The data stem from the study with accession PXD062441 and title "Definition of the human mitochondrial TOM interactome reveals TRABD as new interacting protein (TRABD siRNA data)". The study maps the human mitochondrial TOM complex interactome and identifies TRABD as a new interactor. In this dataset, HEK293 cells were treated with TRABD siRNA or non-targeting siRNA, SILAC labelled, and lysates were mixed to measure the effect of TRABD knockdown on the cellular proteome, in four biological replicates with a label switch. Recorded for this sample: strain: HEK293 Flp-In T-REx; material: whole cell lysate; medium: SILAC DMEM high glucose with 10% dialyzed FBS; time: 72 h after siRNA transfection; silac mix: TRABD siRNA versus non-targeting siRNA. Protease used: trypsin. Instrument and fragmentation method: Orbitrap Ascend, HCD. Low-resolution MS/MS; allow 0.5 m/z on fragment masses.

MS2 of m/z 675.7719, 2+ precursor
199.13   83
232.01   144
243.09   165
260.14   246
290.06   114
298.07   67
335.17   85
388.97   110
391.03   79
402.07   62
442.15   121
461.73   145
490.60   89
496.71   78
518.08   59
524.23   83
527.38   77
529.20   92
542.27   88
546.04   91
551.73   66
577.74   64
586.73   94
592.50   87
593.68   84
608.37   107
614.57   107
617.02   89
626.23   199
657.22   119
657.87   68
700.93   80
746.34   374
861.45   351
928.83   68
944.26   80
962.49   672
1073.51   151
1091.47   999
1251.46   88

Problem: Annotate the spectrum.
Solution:
y10: 1091.47
y9: 962.49
y7: 746.34
y8: 861.45
b2: 260.14
y11^2: 626.23
y10-H2O: 1073.51
a2: 232.01
y4: 442.15
b3: 388.97
y5: 529.20
y11: 1251.46

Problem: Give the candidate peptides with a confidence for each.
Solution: VC[Carbamidomethyl]ETDGC[Carbamidomethyl]SSEAK[Label:13C(6)15N(2)]
Confidence in the match: 99%